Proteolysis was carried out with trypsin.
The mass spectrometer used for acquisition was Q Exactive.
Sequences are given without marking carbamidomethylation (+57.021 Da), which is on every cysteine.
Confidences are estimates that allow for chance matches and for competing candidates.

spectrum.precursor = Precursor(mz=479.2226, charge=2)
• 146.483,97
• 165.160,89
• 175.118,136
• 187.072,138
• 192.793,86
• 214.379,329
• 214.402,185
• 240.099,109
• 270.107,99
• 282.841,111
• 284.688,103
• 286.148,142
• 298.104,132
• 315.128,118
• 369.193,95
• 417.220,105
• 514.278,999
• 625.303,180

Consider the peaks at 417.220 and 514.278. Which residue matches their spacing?
The interval measures 97.058 and matches proline (P), residue mass 97.053.

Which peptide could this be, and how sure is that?
EGEQPNQR, almost certain

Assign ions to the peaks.
175.12 -> y1; 187.07 -> b2; 286.15 -> y2-NH3; 298.10 -> b3-H2O; 315.13 -> internal GEQ; 417.22 -> y3; 514.28 -> y4; 625.30 -> y5-NH3

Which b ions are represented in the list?
b2.

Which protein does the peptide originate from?
Transcription termination factor Rho (rho, P9WHF3), residues 278 to 285.